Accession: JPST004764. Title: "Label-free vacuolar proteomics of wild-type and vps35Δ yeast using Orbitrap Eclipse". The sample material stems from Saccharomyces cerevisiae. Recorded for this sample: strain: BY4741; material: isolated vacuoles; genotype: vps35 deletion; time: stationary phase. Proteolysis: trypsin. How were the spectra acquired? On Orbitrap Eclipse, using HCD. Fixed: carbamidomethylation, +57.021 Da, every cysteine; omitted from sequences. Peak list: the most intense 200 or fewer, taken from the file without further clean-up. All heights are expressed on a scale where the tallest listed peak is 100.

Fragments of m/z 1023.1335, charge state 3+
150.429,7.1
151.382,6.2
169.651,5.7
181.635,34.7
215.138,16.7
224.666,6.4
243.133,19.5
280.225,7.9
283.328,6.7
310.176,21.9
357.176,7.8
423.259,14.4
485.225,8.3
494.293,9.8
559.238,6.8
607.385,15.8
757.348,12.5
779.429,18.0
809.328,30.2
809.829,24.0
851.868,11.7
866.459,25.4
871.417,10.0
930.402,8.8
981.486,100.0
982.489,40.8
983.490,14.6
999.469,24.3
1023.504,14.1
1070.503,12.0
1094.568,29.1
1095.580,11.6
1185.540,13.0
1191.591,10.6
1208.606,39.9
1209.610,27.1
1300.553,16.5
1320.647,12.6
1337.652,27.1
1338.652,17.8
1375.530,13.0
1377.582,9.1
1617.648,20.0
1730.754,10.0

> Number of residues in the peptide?
The peptide has 28 residues.

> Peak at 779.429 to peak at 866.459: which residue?
The gap amounts to 87.030; the matching residue is serine (S) at residue mass 87.032.

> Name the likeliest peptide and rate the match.
LEGADDRLEADDSDDLENIDSGDLALYK (confident, 99%)

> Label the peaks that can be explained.
- y2, 310.18
- y3, 423.26
- y4, 494.29
- y5, 607.39
- y7, 779.43
- y8, 866.46
- y9, 981.49
- y10, 1094.57
- y11, 1208.61
- y12, 1337.65
- b2, 243.13
- b7, 757.35
- b9, 999.47
- b10, 1070.50
- b11, 1185.54
- b12, 1300.55
- b15, 1617.65
- b15++, 809.33
- b16, 1730.75
- b17++, 930.40
- y11-NH3, 1191.59
- y12-NH3, 1320.65
- a2, 215.14
- internal LEN, 357.18
- b15++ isotope, 809.83
- y9 isotope, 982.49
- y9 2nd isotope, 983.49
- y10 isotope, 1095.58
- y11 isotope, 1209.61
- y12 isotope, 1338.65

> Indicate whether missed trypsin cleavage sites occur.
1, C-terminal to R7.

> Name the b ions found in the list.
b2, b7, b9, b10, b11, b12, b15, b16 and b17.

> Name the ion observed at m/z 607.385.
m/z 607.385 corresponds to y5, i.e. the last 5 residues (LALYK), charge 1+.

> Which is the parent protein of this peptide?
Translation machinery-associated protein 17 (TMA17, Q12513), residues 56 to 83.